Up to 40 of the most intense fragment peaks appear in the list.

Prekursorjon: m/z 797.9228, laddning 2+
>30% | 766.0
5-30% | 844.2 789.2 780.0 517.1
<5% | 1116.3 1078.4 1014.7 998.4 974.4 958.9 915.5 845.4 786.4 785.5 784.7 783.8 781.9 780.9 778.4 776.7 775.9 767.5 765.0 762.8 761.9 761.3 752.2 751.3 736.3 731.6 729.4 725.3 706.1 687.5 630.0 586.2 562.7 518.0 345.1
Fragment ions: y4 at 751.3, y7 +IVD at 1078.4, b1 +(tmt)-D at 345.1, b3 +GD at 517.1, b6 +IVD at 844.2, b3 13C at 518.0, y4 13C at 752.2
Shortlist:
  (tmt)-DGDIVDVM(ox)EK(tmt): high, 90%
Mods: a TMT 6/10/11-plex tag on the N-terminus, oxidation on M8 and a TMT 6/10/11-plex tag on K10; Formula: C62[13C]8H117N13[15N]2O24S; Precursor mass error: -1.0 ppm; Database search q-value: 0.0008; Order not shown by the fragments: G2-D3, I4-D6, V7-K10

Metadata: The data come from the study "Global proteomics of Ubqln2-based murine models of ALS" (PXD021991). The study's record names Homo sapiens and Mus musculus. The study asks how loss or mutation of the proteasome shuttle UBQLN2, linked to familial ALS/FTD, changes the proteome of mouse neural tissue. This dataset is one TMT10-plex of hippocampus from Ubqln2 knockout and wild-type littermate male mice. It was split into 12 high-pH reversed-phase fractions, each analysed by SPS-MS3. Recorded for this sample: material: hippocampus; tmt channels: Ubqln2 knockout and wild type littermates mixed; method: TMT10-plex SPS-MS3, Orbitrap Fusion; fraction: 5. Proteins were proteolysed with trypsin. The experiment used CID for fragmentation. Expect fragment mass errors of up to 0.5 m/z.